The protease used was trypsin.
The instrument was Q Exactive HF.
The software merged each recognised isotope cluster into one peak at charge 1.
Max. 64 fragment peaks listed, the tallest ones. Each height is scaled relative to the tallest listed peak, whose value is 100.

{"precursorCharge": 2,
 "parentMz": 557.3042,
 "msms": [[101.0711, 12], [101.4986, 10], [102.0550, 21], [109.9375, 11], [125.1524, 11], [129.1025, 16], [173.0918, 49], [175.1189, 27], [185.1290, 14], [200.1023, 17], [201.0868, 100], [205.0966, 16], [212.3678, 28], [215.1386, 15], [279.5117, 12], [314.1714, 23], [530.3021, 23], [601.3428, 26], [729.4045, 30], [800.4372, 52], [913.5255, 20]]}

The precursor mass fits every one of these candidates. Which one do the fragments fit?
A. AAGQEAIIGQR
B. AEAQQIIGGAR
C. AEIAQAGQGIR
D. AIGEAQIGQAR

Best fit: C
Number of matched b and y ions: 2 for A, 3 for B, 8 for C and 2 for D.

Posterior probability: 99%
Fragment annotation: [(175.1189, "y1 +R"), (530.3021, "y5"), (601.3428, "y6 +A"), (729.4045, "y7 +Q"), (800.4372, "y8 +A"), (913.5255, "y9 +I"), (201.0868, "b2 +AE"), (314.1714, "b3 +I"), (173.0918, "a2"), (185.1290, "internal IA"), (200.1023, "internal AQ"), (101.0711, "Q immonium"), (102.0550, "E immonium")]